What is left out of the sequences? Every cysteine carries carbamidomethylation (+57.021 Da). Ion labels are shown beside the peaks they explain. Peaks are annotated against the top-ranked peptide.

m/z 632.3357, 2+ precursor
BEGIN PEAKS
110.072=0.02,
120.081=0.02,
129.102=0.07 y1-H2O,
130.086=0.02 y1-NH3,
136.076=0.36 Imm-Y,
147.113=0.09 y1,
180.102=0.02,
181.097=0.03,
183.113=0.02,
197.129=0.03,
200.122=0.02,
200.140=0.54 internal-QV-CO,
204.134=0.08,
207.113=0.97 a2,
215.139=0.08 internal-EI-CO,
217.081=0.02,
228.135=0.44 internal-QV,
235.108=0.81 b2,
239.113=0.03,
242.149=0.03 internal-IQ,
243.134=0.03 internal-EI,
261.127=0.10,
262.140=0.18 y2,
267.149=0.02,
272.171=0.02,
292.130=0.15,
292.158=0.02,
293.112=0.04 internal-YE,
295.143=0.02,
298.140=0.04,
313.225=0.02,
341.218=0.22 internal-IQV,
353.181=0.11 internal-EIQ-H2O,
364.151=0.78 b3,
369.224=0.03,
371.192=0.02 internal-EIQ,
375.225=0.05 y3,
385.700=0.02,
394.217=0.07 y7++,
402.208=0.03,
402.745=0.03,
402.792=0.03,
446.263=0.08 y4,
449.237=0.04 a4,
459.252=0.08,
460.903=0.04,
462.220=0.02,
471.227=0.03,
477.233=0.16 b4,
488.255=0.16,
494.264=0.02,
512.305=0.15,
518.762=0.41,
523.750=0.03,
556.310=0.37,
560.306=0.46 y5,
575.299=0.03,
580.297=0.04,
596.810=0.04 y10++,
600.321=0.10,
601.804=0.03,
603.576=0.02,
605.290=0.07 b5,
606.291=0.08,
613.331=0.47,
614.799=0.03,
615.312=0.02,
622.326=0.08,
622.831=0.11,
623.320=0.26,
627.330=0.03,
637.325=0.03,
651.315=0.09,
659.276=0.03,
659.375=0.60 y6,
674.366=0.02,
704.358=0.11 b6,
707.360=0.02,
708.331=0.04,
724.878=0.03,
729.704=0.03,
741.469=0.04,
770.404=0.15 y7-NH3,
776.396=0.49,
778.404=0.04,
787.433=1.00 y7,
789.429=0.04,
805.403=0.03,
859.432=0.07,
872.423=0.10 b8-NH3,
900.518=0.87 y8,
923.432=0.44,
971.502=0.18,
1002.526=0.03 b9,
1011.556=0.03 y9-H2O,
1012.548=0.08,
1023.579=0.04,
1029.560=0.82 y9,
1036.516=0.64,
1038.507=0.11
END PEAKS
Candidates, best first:
* AYEIQVNAIDK [99%]
Mods: none; Molecular formula: C56H90N14O19; Calculated monoisotopic mass: 1262.6507 Da; Bond coverage: 10 of 10; Protein match: Protocadherin alpha-12 (PCDHA12, Q9UN75); Residues: 315-325; Taxon: Homo sapiens

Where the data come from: Material from Homo sapiens was analysed. Precursors were fragmented using HCD.